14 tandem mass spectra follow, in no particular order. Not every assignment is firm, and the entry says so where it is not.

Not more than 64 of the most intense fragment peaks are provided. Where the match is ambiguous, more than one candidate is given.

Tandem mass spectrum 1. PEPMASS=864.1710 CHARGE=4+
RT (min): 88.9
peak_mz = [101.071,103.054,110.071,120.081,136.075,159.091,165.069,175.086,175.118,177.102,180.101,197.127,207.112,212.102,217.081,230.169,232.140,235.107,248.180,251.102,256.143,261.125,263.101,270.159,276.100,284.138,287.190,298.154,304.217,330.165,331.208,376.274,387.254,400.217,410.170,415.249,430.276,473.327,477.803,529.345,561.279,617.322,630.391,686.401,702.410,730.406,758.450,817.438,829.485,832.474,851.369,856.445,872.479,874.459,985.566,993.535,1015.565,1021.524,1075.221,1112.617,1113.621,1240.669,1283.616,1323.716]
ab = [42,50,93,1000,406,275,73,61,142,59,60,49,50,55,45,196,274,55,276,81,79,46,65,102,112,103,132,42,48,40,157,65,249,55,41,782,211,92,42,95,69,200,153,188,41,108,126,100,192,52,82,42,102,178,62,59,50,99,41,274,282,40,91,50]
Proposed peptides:
  (tmt)-GQW(ox)LSGFFDYGSFSEIM(ox)QPWAQTVVVGR 0.75
Precursor neutral mass: 3452.655 Da
Fragment ions: 175.118 [y1], 232.140 [y2], 331.208 [y3], 430.276 [y4], 529.345 [y5], 630.391 [y6], 758.450 [y7], 829.485 [y8], 1015.565 [y9], 1112.617 [y10], 1240.669 [y11], 287.190 [b1], 415.249 [b2], 617.322 [b3], 730.406 [b4], 817.438 [b5], 874.459 [b6], 1021.524 [b7], 1283.616 [b9], 1323.716 [y12-CH4SO], 856.445 [b6-H2O], 387.254 [a2], 702.410 [a4], 993.535 [a7], 207.112 [internal-SF-CO], 217.081 [internal-SE], 235.107 [internal-SF], 256.143 [internal-PW-CO], 261.125 [internal-IM(ox)], 263.101 [internal-FD], 276.100 [internal-M(ox)Q], 284.138 [internal-PW], 330.165 [internal-SEI], 400.217 [internal-AQTV], 410.170 [internal-FFD], 101.071 [immonium Q], 120.081 [immonium F], 136.075 [immonium Y], 159.091 [immonium W], 230.169 [whole tag], 1113.621 [y10 iso1]

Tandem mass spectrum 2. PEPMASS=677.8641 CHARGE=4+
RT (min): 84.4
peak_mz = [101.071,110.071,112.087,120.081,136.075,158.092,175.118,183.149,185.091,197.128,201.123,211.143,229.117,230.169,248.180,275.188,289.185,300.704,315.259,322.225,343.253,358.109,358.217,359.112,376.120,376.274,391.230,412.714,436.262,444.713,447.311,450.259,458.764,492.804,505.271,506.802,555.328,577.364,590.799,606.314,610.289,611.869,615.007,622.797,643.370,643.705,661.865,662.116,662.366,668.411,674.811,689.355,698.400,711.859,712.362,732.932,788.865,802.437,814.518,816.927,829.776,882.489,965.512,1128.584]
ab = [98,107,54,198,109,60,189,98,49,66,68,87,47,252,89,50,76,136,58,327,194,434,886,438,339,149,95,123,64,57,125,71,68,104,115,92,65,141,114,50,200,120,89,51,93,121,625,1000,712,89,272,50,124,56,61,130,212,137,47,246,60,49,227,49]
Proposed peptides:
  (tmt)-TLRDPSLPLLELQDIM(ox)TSVSGR + a sodium ion in place of a proton (+21.982 Da) (site open) 0.90
Precursor neutral mass: 2707.427 Da
Fragment ions: 175.118 [y1], 505.271 [y5], 606.314 [y6], 622.797 [y11²⁺], 300.704 [b3²⁺], 358.217 [b4²⁺], 450.259 [b6²⁺], 506.802 [b7²⁺], 555.328 [b8²⁺], 611.869 [b9²⁺], 668.411 [b10²⁺], 732.932 [b11²⁺], 158.092 [y1-NH3], 689.355 [y7-CH4SO], 802.437 [y8-CH4SO], 590.799 [y11-CH4SO²⁺], 698.400 [b4-NH3], 882.489 [b6-NH3], 661.865 [precursor-CH4SO⁴⁺], 101.071 [immonium Q], 112.087 [immonium R-NH3], 230.169 [whole tag], 662.116 [precursor-CH4SO⁴⁺ iso1], 662.366 [precursor-CH4SO⁴⁺ iso2]

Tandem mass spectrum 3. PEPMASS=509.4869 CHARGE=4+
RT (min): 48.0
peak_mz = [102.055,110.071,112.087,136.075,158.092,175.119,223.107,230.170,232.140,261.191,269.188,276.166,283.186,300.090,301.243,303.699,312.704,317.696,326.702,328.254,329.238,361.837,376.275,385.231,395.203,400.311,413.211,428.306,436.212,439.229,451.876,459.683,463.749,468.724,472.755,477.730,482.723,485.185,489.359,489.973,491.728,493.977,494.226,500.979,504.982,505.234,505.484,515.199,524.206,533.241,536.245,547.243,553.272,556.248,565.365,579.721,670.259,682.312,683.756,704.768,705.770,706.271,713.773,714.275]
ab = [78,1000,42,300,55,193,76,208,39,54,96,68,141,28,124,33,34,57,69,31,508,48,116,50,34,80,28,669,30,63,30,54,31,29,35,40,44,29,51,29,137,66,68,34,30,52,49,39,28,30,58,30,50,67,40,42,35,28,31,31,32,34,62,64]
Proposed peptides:
  (tmt)-VVHSYEELEENYTR and a potassium ion in place of a proton (+37.956 Da), position not fixed by the fragments 0.90
Precursor neutral mass: 2033.918 Da
Fragment ions: 175.119 [y1], 276.166 [y2], 439.229 [y3], 553.272 [y4], 682.312 [y5], 329.238 [b1], 428.306 [b2], 565.365 [b3], 283.186 [b3²⁺], 326.702 [b4²⁺], 491.728 [b6²⁺], 556.248 [b7²⁺], 158.092 [y1-NH3], 536.245 [y4-NH3], 683.756 [y10-NH3²⁺], 317.696 [b4-H2O²⁺], 482.723 [b6-H2O²⁺], 547.243 [b7-H2O²⁺], 301.243 [a1], 400.311 [a2], 504.982 [precursor-H2O⁴⁺], 505.234 [precursor-NH3⁴⁺], 102.055 [immonium E], 110.071 [immonium H], 112.087 [immonium R-NH3], 136.075 [immonium Y], 230.170 [whole tag], 505.484 [precursor-NH3⁴⁺ iso1]

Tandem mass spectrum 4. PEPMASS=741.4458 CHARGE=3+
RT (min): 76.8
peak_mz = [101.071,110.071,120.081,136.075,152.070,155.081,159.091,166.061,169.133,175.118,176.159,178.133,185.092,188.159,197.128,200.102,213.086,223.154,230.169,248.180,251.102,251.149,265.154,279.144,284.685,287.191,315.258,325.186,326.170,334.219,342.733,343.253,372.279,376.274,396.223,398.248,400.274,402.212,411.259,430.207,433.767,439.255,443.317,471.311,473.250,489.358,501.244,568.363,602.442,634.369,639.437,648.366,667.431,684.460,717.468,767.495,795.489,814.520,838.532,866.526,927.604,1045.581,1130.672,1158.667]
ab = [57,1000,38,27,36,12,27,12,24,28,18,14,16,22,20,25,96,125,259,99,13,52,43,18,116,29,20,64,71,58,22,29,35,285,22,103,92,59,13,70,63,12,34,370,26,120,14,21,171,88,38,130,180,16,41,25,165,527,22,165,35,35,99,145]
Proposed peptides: not identified
Precursor neutral mass: 2221.316 Da

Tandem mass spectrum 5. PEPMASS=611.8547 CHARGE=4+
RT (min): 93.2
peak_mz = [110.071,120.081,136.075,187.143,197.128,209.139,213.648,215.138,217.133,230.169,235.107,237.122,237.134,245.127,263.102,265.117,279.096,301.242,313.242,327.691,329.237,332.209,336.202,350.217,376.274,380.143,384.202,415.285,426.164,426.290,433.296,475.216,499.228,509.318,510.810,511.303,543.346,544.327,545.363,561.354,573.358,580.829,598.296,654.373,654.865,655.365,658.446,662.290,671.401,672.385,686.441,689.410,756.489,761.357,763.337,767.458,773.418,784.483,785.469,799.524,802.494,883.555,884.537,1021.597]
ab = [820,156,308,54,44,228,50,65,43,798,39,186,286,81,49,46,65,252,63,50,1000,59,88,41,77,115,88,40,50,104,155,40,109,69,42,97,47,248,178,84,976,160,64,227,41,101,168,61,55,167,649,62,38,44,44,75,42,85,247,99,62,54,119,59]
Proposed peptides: unknown
Precursor neutral mass: 2443.390 Da

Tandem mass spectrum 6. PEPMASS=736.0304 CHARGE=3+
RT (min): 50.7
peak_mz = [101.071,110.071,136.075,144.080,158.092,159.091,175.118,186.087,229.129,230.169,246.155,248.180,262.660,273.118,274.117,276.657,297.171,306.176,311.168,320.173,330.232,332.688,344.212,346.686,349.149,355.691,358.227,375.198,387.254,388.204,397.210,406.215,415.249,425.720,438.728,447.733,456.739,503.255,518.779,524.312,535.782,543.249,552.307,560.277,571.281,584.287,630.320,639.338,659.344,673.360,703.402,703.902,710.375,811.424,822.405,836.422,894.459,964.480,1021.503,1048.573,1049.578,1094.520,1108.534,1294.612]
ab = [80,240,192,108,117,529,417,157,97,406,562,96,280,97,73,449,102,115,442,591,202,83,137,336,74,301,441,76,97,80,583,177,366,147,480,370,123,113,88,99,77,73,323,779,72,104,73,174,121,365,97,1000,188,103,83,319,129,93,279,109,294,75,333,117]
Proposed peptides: no confident match
Precursor neutral mass: 2205.069 Da

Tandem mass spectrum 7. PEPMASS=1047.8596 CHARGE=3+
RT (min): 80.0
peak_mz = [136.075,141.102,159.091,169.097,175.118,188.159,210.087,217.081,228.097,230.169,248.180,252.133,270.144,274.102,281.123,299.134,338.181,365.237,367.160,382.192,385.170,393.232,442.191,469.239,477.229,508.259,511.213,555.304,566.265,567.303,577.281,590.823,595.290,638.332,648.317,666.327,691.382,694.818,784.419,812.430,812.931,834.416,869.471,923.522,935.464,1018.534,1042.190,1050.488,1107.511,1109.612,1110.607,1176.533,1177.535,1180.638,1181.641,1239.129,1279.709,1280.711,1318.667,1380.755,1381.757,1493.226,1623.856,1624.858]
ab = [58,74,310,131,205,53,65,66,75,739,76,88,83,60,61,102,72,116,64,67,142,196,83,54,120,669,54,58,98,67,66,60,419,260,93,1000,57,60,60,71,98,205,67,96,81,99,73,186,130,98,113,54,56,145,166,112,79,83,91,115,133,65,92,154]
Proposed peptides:
  (tmt)-YDSAPATDGS(-h2o)GTALGWTVAWK(tmt)NNYR 0.60
  (tmt)-YDSAPATDGSGT(-h2o)ALGWTVAWK(tmt)NNYR 0.30
Precursor neutral mass: 3140.557 Da
Fragment ions (best match): 175.118 [y1], 338.181 [y2], 566.265 [y4], 923.522 [y5], 555.304 [y6²⁺], 1180.638 [y7], 590.823 [y7²⁺], 1279.709 [y8], 1380.755 [y9], 1623.856 [y11], 812.430 [y11²⁺], 393.232 [b1], 508.259 [b2], 595.290 [b3], 666.327 [b4], 834.416 [b6], 935.464 [b7], 1050.488 [b8], 1107.511 [b9], 1176.533 [b10], 577.281 [b3-H2O], 648.317 [b4-H2O], 365.237 [a1], 638.332 [a4], 1042.190 [precursor-NH3³⁺], 141.102 [internal-AP-CO], 169.097 [internal-AP], 210.087 [internal-S(-h2o)GT-H2O], 217.081 [internal-TD], 228.097 [internal-S(-h2o)GT], 252.133 [internal-PAT-H2O], 270.144 [internal-PAT], 274.102 [internal-DSA], 299.134 [internal-S(-h2o)GTA], 385.170 [internal-PATD], 442.191 [internal-PATDG], 511.213 [internal-PATDGS(-h2o)], 136.075 [immonium Y], 159.091 [immonium W], 230.169 [whole tag], 812.931 [y11²⁺ iso1], 1177.535 [b10 iso1], 1181.641 [y7 iso1], 1280.711 [y8 iso1], 1381.757 [y9 iso1], 1624.858 [y11 iso1]

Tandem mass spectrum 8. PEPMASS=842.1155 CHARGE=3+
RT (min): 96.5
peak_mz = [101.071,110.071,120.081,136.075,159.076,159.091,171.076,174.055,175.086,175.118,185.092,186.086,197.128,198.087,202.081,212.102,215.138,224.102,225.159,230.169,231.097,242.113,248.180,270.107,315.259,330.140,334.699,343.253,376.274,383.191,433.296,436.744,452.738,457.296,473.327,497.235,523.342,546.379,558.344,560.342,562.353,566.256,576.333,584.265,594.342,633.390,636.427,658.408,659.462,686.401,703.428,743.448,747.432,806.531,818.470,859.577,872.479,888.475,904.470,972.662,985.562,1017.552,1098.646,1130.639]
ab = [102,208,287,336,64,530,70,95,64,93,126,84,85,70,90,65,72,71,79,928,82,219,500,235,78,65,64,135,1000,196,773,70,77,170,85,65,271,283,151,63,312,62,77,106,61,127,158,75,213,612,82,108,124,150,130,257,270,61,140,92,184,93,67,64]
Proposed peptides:
  (tmt)-INTQW(diox)LLTSGTTEANAWK(tmt) 0.65
Precursor neutral mass: 2523.325 Da
Fragment ions: 376.274 [y1], 562.353 [y2], 633.390 [y3], 747.432 [y4], 818.470 [y5], 343.253 [b1], 457.296 [b2], 558.344 [b3], 686.401 [b4], 904.470 [b5], 1017.552 [b6], 1130.639 [b7], 315.259 [a1], 658.408 [a4], 101.071 [immonium Q], 159.091 [immonium W], 230.169 [whole tag]

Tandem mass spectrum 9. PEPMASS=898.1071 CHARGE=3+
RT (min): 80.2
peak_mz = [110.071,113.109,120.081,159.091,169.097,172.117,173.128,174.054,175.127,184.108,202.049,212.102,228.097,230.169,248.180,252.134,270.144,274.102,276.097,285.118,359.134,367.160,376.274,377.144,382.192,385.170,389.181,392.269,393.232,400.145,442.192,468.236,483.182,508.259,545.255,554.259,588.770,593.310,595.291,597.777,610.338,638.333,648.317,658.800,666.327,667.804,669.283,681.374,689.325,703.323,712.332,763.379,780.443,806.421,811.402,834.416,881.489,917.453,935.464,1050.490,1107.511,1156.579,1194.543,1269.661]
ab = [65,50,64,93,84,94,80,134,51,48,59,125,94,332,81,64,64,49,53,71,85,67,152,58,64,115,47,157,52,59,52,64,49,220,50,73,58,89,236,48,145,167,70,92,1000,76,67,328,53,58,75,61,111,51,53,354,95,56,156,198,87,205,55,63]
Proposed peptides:
  (tmt)-YDSAPATDGSGTALGWT(ph)VAWK(tmt) 0.65
  (tmt)-YDSAPATDGSGT(ph)ALGWTVAWK(tmt) 0.20
  (tmt)-YDSAPATDGS(ph)GTALGWTVAWK(tmt) 0.05
Precursor neutral mass: 2691.299 Da
Fragment ions (best match): 376.274 [y1], 1156.579 [y7], 1269.661 [y8], 393.232 [b1], 508.259 [b2], 595.291 [b3], 666.327 [b4], 763.379 [b5], 834.416 [b6], 935.464 [b7], 1050.490 [b8], 1107.511 [b9], 1194.543 [b10], 648.317 [b4-H2O], 917.453 [b7-H2O], 638.333 [a4], 806.421 [a6], 169.097 [internal-AP], 252.134 [internal-PAT-H2O], 270.144 [internal-PAT], 274.102 [internal-DSA], 385.170 [internal-PATD], 442.192 [internal-PATDG], 159.091 [immonium W], 230.169 [whole tag]

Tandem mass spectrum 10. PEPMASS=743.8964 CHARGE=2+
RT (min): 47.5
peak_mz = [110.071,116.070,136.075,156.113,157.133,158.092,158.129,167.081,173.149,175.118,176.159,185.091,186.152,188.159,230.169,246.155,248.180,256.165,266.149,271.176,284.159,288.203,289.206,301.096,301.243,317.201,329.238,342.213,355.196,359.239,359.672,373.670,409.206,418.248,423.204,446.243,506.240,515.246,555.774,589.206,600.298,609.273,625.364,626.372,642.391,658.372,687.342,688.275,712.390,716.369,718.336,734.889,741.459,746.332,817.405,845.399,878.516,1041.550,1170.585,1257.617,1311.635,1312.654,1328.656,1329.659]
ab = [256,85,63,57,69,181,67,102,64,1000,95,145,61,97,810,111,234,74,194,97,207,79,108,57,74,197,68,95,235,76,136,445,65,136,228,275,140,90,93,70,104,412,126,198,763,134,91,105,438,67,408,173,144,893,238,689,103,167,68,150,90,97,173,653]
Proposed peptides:
  (tmt)-SEM(diox)HVPSVALR 0.90
Modifications: a TMT 6/10/11-plex tag on the N-terminus and dioxidation on M3
Precursor neutral mass: 1485.778 Da
Fragment ions: 175.118 [y1], 288.203 [y2], 359.239 [y3], 642.391 [y6], 741.459 [y7], 878.516 [y8], 1041.550 [y9], 1170.585 [y10], 317.201 [b1], 446.243 [b2], 609.273 [b3], 746.332 [b4], 845.399 [b5], 423.204 [b5²⁺], 515.246 [b7²⁺], 600.298 [b9²⁺], 158.092 [y1-NH3], 271.176 [y2-NH3], 342.213 [y3-NH3], 625.364 [y6-NH3], 506.240 [b7-H2O²⁺], 555.774 [b8-H2O²⁺], 289.206 [a1], 418.248 [a2], 718.336 [a4], 817.405 [a5], 734.889 [precursor-H2O²⁺], 167.081 [internal-PS-H2O], 185.091 [internal-PS], 266.149 [internal-VPS-H2O], 284.159 [internal-VPS], 301.096 [internal-M(diox)H], 355.196 [internal-PSVA], 110.071 [immonium H], 230.169 [whole tag]

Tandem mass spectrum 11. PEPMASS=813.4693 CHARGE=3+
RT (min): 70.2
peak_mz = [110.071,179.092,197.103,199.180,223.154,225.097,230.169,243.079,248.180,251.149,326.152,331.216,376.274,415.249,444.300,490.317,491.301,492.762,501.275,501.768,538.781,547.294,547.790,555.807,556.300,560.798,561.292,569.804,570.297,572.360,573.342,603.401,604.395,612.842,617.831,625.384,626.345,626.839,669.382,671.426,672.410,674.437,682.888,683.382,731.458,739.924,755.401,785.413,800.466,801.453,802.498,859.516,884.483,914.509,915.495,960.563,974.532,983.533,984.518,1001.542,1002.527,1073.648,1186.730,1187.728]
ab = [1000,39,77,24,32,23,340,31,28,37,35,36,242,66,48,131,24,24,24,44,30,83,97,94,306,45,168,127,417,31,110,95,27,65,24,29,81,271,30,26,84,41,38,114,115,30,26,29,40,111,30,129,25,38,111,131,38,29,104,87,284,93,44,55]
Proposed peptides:
  (tmt)-TIQ(deam)VENSHLILTGAGALNK(tmt) 0.80
  (tmt)-TIQVEN(deam)SHLILTGAGALNK(tmt) 0.15
Precursor neutral mass: 2437.386 Da
Fragment ions (best match): 376.274 [y1], 490.317 [y2], 603.401 [y3], 674.437 [y4], 731.458 [y5], 802.498 [y6], 859.516 [y7], 960.563 [y8], 1073.648 [y9], 1186.730 [y10], 331.216 [b1], 444.300 [b2], 573.342 [b3], 672.410 [b4], 801.453 [b5], 915.495 [b6], 1002.527 [b7], 570.297 [b8²⁺], 626.839 [b9²⁺], 683.382 [b10²⁺], 739.924 [b11²⁺], 984.518 [b7-H2O], 561.292 [b8-H2O²⁺], 617.831 [b9-H2O²⁺], 974.532 [a7], 197.103 [internal-SH-CO], 223.154 [internal-HL-CO], 225.097 [internal-SH], 251.149 [internal-HL], 110.071 [immonium H], 230.169 [whole tag], 1187.728 [y10 iso1]

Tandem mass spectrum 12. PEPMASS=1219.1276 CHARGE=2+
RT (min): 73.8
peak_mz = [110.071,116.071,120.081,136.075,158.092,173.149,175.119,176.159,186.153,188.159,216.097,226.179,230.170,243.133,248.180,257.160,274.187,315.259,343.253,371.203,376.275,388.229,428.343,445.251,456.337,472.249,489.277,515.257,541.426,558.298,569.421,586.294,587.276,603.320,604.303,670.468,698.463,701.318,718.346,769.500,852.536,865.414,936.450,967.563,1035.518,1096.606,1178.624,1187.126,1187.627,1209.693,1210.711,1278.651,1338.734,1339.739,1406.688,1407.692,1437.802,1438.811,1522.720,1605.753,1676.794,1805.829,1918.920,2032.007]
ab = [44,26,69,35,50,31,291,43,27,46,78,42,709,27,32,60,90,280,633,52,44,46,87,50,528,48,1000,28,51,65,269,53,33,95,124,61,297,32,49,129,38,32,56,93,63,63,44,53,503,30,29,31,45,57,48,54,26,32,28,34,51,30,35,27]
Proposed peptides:
  (tmt)-LLLEAM(ox)DELEVAFNN(deam)TNVR 0.98
Modifications: a TMT 6/10/11-plex tag on the N-terminus, oxidation on M6 and deamidation on N15
Precursor neutral mass: 2436.241 Da
Fragment ions: 175.119 [y1], 274.187 [y2], 388.229 [y3], 489.277 [y4], 604.303 [y5], 718.346 [y6], 865.414 [y7], 936.450 [y8], 1035.518 [y9], 1406.688 [y12], 343.253 [b1], 456.337 [b2], 569.421 [b3], 698.463 [b4], 769.500 [b5], 158.092 [y1-NH3], 257.160 [y2-NH3], 371.203 [y3-NH3], 472.249 [y4-NH3], 586.294 [y5-H2O], 587.276 [y5-NH3], 701.318 [y6-NH3], 852.536 [b6-CH4SO], 967.563 [b7-CH4SO], 1096.606 [b8-CH4SO], 1209.693 [b9-CH4SO], 1338.734 [b10-CH4SO], 1437.802 [b11-CH4SO], 2032.007 [b16-H2O], 315.259 [a1], 428.343 [a2], 541.426 [a3], 670.468 [a4], 1187.126 [precursor-CH4SO²⁺], 216.097 [internal-TN], 243.133 [internal-LE], 120.081 [immonium F], 230.170 [whole tag], 1339.739 [b10-CH4SO iso1], 1407.692 [y12 iso1], 1438.811 [b11-CH4SO iso1]

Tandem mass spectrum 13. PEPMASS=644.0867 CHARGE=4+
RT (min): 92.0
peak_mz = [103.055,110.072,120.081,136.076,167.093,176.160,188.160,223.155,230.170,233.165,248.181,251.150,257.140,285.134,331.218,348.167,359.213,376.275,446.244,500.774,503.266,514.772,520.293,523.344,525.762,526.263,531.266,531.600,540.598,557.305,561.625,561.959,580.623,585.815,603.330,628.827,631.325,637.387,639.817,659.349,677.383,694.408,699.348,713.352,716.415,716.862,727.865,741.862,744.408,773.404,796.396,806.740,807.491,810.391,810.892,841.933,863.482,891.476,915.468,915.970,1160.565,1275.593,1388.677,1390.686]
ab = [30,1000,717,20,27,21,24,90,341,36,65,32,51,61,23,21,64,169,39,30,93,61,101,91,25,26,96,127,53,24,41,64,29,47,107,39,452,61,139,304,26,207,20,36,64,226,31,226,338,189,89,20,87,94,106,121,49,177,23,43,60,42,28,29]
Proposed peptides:
  (tmt)-ESGQLFHIDFGHFLGNFK(tmt) plus a sodium ion in place of a proton (+21.982 Da), site not determined 0.90
Precursor neutral mass: 2572.318 Da
Fragment ions: 376.275 [y1], 523.344 [y2], 637.387 [y3], 694.408 [y4], 807.491 [y5], 716.862 [y10²⁺], 773.404 [y11²⁺], 841.933 [y12²⁺], 561.625 [y12³⁺], 915.468 [y13²⁺], 359.213 [b1], 446.244 [b2], 503.266 [b3], 631.325 [b4], 744.408 [b5], 891.476 [b6], 514.772 [b7²⁺], 639.817 [b9²⁺], 713.352 [b10²⁺], 741.862 [b11²⁺], 810.391 [b12²⁺], 540.598 [b12³⁺], 677.383 [y4-NH3], 331.218 [a1], 603.330 [a4], 716.415 [a5], 863.482 [a6], 223.155 [internal-HI-CO], 251.150 [internal-HI], 257.140 [internal-FH-CO], 285.134 [internal-FH], 110.072 [immonium H], 120.081 [immonium F], 230.170 [whole tag], 561.959 [y12³⁺ iso1], 810.892 [b12²⁺ iso1], 915.970 [y13²⁺ iso1]

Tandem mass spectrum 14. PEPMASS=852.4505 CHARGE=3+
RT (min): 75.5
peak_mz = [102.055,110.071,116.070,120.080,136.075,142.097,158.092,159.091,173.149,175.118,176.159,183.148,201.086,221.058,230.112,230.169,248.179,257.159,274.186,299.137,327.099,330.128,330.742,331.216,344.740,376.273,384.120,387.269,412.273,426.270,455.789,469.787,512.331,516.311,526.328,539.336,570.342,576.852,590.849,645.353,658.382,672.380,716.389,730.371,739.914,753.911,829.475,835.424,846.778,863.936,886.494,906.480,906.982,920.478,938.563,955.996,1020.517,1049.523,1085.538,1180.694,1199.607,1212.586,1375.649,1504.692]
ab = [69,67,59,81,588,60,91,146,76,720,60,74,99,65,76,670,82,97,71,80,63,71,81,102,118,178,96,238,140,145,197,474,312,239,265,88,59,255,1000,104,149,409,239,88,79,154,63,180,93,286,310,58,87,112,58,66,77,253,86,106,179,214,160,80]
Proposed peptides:
  (tmt)-TK(tmt)YSLEYYM(diox)GLAEELVR 0.90
Modifications: a TMT 6/10/11-plex tag on the N-terminus, a TMT 6/10/11-plex tag on K2 and dioxidation on M9
Precursor neutral mass: 2554.330 Da
Fragment ions: 175.118 [y1], 274.186 [y2], 387.269 [y3], 516.311 [y4], 645.353 [y5], 716.389 [y6], 829.475 [y7], 886.494 [y8], 1049.523 [y9], 1212.586 [y10], 1375.649 [y11], 1504.692 [y12], 331.216 [b1], 344.740 [b2²⁺], 426.270 [b3²⁺], 938.563 [b4], 469.787 [b4²⁺], 526.328 [b5²⁺], 1180.694 [b6], 590.849 [b6²⁺], 672.380 [b7²⁺], 753.911 [b8²⁺], 835.424 [b9²⁺], 863.936 [b10²⁺], 920.478 [b11²⁺], 955.996 [b12²⁺], 1020.517 [b13²⁺], 158.092 [y1-NH3], 257.159 [y2-NH3], 846.778 [precursor-NH3³⁺], 201.086 [internal-AE], 221.058 [internal-M(diox)G], 327.099 [internal-YM(diox)], 330.128 [internal-AEE], 384.120 [internal-YM(diox)G], 102.055 [immonium E], 136.075 [immonium Y], 230.169 [whole tag]

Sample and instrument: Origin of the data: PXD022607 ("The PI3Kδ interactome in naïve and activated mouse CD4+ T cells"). Material from Mus musculus was analysed. Recorded for this sample: material: CD4+ T cell blasts; extract: streptavidin affinity purification; mixed: p110δ-AviTag vs control pull-down, unstimulated vs TCR-stimulated. The proteins were cleaved with trypsin. Recorded with HCD fragmentation (instrument: Q Exactive Plus).